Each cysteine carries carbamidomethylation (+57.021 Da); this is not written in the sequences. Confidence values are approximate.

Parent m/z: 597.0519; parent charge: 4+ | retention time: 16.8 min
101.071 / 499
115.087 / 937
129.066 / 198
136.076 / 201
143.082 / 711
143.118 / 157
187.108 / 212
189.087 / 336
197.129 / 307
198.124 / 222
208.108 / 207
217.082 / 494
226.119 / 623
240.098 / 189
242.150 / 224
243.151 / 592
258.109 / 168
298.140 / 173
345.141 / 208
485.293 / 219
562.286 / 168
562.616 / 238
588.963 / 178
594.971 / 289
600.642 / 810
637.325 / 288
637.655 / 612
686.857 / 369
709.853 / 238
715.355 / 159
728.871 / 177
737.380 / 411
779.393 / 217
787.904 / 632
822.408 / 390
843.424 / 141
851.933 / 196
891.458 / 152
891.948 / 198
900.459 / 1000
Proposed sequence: AAVSEQPQTTGGSQATTREPRGR
Estimated probability: 90%
Modifications: none
Elemental formula: C95H161N35O37
Monoisotopic mass: 2384.1793 Da
Error: -0.3 ppm
Explained intensity: 73%
Bonds covered: 8 of 22
Protein match: Ladinin-1 (Lad1, P57016)
Residues: 300-322
Order not shown by the fragments: S4-Q6, G11-E19, P20-R23
Fragment ions: Q immonium (101.071) | a2 (115.087) | b2 (143.082) | internal VS (187.108) | internal SE-CO (189.087) | internal QP-CO (198.124) | internal SE (217.082) | internal QP (226.119) | internal EQ-H2O (240.098) | b3 (242.150) | y4++ (243.151) | internal EQ (258.109) | internal SEQ (345.141) | y4 (485.293) | y17+++ (600.642) | y13++ (686.857) | y20+++ (715.355) | y14-NH3++ (728.871) | y14++ (737.380) | y15-NH3++ (779.393) | y15++ (787.904) | y16-NH3++ (843.424) | y16++ (851.933) | y17-H2O++ (891.458) | y17-NH3++ (891.948) | y17++ (900.459)

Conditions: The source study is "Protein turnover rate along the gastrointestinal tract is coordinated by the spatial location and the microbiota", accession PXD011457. The sample analysed here came from Mus musculus. Conditions of this sample: treatment: germ-free. The proteins were cleaved with trypsin. Method used for fragmentation: HCD.